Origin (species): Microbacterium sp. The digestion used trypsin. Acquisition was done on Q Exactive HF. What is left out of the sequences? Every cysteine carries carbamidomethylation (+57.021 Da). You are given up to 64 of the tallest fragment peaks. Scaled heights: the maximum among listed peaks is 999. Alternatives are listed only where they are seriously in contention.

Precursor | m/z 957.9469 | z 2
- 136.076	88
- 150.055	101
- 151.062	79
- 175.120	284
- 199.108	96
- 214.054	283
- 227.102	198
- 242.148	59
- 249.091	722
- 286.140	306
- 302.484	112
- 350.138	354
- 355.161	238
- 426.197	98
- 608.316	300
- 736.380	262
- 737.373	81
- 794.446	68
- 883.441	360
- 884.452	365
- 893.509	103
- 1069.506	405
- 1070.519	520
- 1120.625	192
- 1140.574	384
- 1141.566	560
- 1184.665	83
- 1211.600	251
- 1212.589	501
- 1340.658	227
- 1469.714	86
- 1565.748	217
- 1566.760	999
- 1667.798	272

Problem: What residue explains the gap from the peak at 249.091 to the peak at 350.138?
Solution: Spacing 101.047 -> threonine (T), residue mass 101.048.

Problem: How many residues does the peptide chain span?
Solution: 16 amino acid residues.

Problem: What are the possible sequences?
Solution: TM[+15.9949]TPEQAAWFQGTFQR
Probability correct: 98%
Other possibilities: none found

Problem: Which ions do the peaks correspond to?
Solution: y1 (175.120); b2 (249.091); b3-64 (286.140); b3 (350.138); internal PEQ (355.161); internal PEQA (426.197); y5 (608.316); y6 (736.380); y7 (883.441); y7 13C (884.452); y9 (1140.574); y10 (1211.600); y13 (1565.748)

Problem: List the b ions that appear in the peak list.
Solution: b2 and b3.

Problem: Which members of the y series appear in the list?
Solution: y1, y5, y6, y7, y9, y10 and y13.